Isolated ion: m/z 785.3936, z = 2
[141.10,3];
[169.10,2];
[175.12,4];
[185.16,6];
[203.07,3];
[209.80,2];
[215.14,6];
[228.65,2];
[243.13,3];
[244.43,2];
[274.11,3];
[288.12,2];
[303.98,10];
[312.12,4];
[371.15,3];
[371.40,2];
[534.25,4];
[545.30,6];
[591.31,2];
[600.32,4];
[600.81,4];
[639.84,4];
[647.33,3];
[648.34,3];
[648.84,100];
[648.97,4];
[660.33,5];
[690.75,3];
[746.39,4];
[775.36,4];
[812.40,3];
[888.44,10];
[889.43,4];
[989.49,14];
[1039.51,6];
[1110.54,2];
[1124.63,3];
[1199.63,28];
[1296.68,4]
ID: SDAPPLTLDDIQER
Assignment confidence: secure
Competing matches: none found
Mods: none
Elemental formula: C66H108N18O26
Precursor error: +2.8 ppm
Matched intensity: 74%
Source protein: Acyl carrier protein (ndufab1b, F1QCE9)
Residues: 66-79
Observed mass: 1568.773 Da
Peak identities: 175.12 -> y1; 545.30 -> y4; 660.33 -> y5; 775.36 -> y6; 888.44 -> y7; 989.49 -> y8; 1199.63 -> y10; 600.32 -> y10++; 1296.68 -> y11; 648.84 -> y11++; 203.07 -> b2; 274.11 -> b3; 371.15 -> b4; 591.31 -> y10-H2O++; 639.84 -> y11-H2O++; 141.10 -> int AP-CO; 169.10 -> int AP; 215.14 -> int LT; 600.81 -> y10++ iso1

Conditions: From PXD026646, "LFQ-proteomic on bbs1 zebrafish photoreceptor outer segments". Sampled organism(s): Danio rerio. Recorded for this sample: material: photoreceptor outer segments (retina); genotype: bbs1 knockout; time: adult, 5 months; extract: sucrose gradient enriched outer segments. Cleavage enzyme: trypsin. Fragmentation was carried out by HCD, with Q Exactive HF as the instrument.